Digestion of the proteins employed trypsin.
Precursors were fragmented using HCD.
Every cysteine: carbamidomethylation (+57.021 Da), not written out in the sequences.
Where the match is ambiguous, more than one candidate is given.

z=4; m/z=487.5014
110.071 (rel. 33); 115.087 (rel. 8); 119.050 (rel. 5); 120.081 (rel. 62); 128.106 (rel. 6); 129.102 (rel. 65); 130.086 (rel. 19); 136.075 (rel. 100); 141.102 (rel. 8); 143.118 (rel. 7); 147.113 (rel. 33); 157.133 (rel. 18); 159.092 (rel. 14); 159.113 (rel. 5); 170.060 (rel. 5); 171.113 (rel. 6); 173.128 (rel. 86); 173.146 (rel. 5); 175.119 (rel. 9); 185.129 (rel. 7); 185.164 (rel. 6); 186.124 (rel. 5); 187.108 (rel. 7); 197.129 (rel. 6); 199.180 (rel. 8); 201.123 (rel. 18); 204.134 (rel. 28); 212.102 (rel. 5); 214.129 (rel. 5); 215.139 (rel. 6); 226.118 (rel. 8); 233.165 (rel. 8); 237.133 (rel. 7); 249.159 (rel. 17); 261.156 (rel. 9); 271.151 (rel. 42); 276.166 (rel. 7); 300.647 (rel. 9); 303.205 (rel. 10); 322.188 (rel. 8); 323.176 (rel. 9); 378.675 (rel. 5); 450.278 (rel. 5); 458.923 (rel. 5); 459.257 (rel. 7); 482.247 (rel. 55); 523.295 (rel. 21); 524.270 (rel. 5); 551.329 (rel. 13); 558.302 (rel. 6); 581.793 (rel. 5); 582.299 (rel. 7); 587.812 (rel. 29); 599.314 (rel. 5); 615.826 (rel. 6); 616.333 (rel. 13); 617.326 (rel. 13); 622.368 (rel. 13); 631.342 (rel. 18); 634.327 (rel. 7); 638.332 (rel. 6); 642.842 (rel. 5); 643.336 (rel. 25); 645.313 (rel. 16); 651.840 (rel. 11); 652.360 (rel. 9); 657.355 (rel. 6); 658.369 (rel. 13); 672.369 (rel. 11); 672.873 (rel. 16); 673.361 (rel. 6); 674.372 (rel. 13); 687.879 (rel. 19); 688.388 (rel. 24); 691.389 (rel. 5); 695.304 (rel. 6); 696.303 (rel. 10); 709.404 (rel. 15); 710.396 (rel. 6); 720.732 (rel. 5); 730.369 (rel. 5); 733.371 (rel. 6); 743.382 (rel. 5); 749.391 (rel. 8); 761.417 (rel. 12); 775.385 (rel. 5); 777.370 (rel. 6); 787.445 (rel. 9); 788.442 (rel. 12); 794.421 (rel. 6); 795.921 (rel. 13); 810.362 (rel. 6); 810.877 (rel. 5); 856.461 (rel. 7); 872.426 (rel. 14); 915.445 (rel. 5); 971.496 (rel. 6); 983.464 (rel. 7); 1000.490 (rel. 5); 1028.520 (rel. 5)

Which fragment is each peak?
147.113  y1
204.134  y2
303.205  y3
523.295  y10(2+)
587.812  y11(2+)
651.840  y12(2+)
733.371  y13(2+)
214.129  b2
271.151  b3
482.247  b5
645.313  b6
872.426  b16(2+)
129.102  y1-H2O
130.086  y1-NH3
186.124  y2-H2O
187.108  y2-NH3
642.842  y12-H2O(2+)
643.336  y12-NH3(2+)
378.675  b7-NH3(2+)
212.102  int GGP
136.075  imm Y

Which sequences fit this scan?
{"RGGPNYQEGLRVMGEVGK": "firm"}

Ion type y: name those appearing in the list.
y1, y2, y3, y10, y11, y12 and y13.

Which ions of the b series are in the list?
b2, b3, b5, b6 and b16.

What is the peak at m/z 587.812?
The signal at m/z 587.812 is annotated y11(2+): the last 11 residues (EGLRVMGEVGK), charge 2+.